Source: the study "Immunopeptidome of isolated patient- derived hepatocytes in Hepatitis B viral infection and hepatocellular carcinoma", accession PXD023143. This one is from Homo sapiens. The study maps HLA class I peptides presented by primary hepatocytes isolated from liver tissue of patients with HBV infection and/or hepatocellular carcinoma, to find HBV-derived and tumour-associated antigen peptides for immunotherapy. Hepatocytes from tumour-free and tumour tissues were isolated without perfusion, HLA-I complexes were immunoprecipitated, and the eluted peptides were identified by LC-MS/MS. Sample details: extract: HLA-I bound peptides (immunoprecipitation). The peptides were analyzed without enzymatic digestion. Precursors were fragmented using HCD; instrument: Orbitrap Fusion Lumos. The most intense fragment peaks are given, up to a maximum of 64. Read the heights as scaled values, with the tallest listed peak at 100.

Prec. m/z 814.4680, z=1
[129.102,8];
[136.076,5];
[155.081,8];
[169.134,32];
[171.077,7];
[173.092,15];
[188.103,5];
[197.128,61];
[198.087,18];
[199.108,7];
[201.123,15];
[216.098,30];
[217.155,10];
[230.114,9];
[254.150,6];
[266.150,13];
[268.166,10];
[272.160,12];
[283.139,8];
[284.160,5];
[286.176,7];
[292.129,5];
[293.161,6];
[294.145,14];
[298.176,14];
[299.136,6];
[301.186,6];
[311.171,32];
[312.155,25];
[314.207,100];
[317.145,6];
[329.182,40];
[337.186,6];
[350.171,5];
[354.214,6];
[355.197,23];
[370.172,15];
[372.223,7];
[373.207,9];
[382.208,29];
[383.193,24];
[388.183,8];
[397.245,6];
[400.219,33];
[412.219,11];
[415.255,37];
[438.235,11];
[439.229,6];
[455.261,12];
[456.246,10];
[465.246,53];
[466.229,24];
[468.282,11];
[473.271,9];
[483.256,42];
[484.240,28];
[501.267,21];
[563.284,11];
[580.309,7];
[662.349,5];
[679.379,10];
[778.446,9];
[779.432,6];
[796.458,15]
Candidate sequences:
1. QSLATPVV: 0.99
Calculated monoisotopic mass: 813.4596 Da
Precursor mass error: +1.4 ppm
Explained intensity: 63%
Bond coverage: 5 of 7
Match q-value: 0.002
Assigned peaks: 217.155: y2, 314.207: y3, 415.255: y4, 216.098: b2, 329.182: b3, 400.219: b4, 501.267: b5, 397.245: y4-18, 468.282: y5-18, 382.208: b4-18, 383.193: b4-17, 483.256: b5-18, 484.240: b5-17, 580.309: b6-18, 679.379: b7-18, 188.103: a2, 301.186: a3, 372.223: a4, 473.271: a5, 796.458: precursor-18, 155.081: int(AT-18), 169.134: int(PV-28), 173.092: int(AT), 197.128: int(PV), 199.108: int(TP), 201.123: int(SL), 254.150: int(SLA-18), 268.166: int(LAT-18), 272.160: int(SLA), 286.176: int(LAT), 298.176: int(TPV), 373.207: int(SLAT)